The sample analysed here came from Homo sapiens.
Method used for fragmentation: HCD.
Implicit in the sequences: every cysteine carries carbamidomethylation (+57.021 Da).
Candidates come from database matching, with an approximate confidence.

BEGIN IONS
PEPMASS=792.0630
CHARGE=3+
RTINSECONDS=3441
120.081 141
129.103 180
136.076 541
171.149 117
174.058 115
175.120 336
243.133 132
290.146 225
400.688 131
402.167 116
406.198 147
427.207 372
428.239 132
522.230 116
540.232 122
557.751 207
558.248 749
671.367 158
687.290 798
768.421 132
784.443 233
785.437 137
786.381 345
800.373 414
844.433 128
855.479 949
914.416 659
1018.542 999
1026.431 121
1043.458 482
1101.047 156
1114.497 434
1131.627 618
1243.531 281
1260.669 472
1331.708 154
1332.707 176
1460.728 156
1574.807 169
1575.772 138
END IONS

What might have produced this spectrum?
[+43.0058]-ELKEKIAYLEAENLEMHDR
How sure: almost certain, 99%

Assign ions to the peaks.
imm Y (136.08), y1 (175.12), int LE (243.13), y2 (290.15), y6²⁺ (400.69), int YLE (406.20), y3 (427.21), y8²⁺ (522.23), y4-H2O (540.23), y9²⁺ (557.75), y4 (558.25), b5 (671.37), y5 (687.29), b6 (784.44), prec-NH3³⁺ (786.38), y6 (800.37), b14²⁺ (844.43), b7 (855.48), y7 (914.42), b8 (1018.54), y8-NH3 (1026.43), y8 (1043.46), y9 (1114.50), b9 (1131.63), y10 (1243.53), b10 (1260.67), b11 (1331.71), b11+i (1332.71), b13 (1574.81)

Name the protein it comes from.
Tuftelin (TUFT1, Q9NNX1), residues 325 to 343.